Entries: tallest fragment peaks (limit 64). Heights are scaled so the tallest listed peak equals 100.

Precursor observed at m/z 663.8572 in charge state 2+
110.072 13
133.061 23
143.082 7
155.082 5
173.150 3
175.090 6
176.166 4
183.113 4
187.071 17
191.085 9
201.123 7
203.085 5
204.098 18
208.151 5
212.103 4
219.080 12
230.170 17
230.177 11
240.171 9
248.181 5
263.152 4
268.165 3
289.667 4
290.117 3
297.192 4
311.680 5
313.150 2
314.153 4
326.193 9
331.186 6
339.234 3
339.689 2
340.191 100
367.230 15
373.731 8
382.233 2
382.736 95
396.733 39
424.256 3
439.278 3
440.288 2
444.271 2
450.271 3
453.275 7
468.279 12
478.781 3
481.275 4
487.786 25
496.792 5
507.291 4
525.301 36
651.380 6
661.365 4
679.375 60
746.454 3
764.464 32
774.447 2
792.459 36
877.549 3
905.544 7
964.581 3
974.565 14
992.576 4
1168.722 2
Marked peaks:
- 133.06: y1
- 204.10: y2
- 367.23: b1
- 468.28: b2
- 525.30: b3
- 679.38: b5
- 340.19: b5²⁺
- 792.46: b6
- 396.73: b6²⁺
- 905.54: b7
- 453.28: b7²⁺
- 992.58: b8
- 496.79: b8²⁺
- 187.07: y2-NH3
- 450.27: b2-H2O
- 507.29: b3-H2O
- 661.37: b5-H2O
- 331.19: b5-H2O²⁺
- 774.45: b6-H2O
- 444.27: b7-H2O²⁺
- 974.57: b8-H2O
- 487.79: b8-H2O²⁺
- 339.23: a1
- 440.29: a2
- 651.38: a5
- 764.46: a6
- 877.55: a7
- 964.58: a8
- 155.08: GP internal
- 175.09: MA-CO internal
- 183.11: LS-H2O internal
- 191.09: SM-CO internal
- 201.12: LS internal
- 203.09: MA internal
- 212.10: GPG internal
- 219.08: SM internal
- 268.17: PGI internal
- 290.12: SMA internal
- 313.15: TGPG internal
- 110.07: imm. H
- 230.17: intact tag
Proposed peptide: [TMT6plex]-HTGPGILSMAN (tentative); else [TMT6plex]-HTGPGLLSMAN (tentative)
Neutral mass: 1325.700 Da

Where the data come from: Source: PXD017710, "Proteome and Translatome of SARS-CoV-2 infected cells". Biological source: Homo sapiens. Sample details: run type: fraction series; material: cells; fraction: 8. Proteolytic enzyme: trypsin. Instrument: Q Exactive HF (fragmentation by HCD).